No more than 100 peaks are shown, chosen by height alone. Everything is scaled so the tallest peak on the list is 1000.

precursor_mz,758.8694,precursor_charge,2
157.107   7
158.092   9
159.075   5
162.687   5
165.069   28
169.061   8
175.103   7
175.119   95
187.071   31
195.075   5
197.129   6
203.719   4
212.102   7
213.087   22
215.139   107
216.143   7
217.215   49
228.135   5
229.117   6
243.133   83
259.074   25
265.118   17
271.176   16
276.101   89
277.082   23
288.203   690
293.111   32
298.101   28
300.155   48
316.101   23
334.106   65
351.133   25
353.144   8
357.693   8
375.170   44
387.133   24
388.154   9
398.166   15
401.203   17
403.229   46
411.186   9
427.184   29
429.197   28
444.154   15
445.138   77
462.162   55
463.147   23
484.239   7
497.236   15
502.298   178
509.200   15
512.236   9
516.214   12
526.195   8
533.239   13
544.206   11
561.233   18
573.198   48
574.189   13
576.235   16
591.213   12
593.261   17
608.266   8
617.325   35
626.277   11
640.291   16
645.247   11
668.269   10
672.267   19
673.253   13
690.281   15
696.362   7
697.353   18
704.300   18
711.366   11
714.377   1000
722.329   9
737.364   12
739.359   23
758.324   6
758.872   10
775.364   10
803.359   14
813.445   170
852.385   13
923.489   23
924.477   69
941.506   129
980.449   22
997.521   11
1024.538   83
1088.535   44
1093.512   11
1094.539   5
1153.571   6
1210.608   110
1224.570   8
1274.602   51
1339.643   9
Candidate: IEGEM[Oxidation]QVPDVDIR
Estimated confidence: secure
Theoretical neutral mass: 1515.7239 Da
Explained intensity: 82%
Protein: Neuroblast differentiation-associated protein AHNAK (AHNAK, Q09666)
Position in protein: 1092-1104
Species: Homo sapiens
Observed mass: 1515.724 Da
Stretches of unproven order: I1-E2
Assigned peaks:
- y6, 714.377
- y2, 288.203
- y4, 502.298
- y7, 813.445
- y8, 941.506
- y11-CH4SO, 1210.608
- a2, 215.139
- y1, 175.119
- internal-M[Oxidation]Q, 276.101
- y9-CH4SO, 1024.538
- b2, 243.133
- y8-NH3, 924.477
- internal-GEM[Oxidation], 334.106
- internal-GEM[Oxidation]Q, 462.162
- y11, 1274.602
- b3, 300.155
- y3, 403.229
- y9, 1088.535
- internal-M[Oxidation]QV, 375.170
- y5, 617.325
- internal-EG, 187.071
- internal-PDVD, 427.184
- b4, 429.197
- internal-EM[Oxidation]-H2O, 259.074
- internal-EGEM[Oxidation], 463.147
- b7-CH4SO, 739.359
- internal-EM[Oxidation], 277.082
- y8-H2O, 923.489
- internal-PD, 213.087
- y6-NH3, 697.353
- a4, 401.203
- y2-NH3, 271.176
- b5, 576.235
- b6-CH4SO, 640.291
- b7, 803.359
- a7, 775.364
- precursor++, 758.872
- b4-H2O, 411.186
- y12-CH4SO, 1339.643
- y1-NH3, 158.092
- b5-CH4SO, 512.236
- y6++, 357.693
- internal-EG-H2O, 169.061
- y6-H2O, 696.362
- a2 iso1, 216.143
- y1-H2O, 157.107
- internal-VP, 197.129
- internal-DI, 229.117
- internal-EG-CO, 159.075
- internal-QV, 228.135

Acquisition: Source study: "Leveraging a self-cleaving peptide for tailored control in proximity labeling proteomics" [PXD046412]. Sample: Homo sapiens. The sample: material: cells; extract: streptavidin pull-down of biotinylated proteins. Protease used: trypsin. MS instrument: Q Exactive HF. Note that fragments of known charge are reported as if singly charged.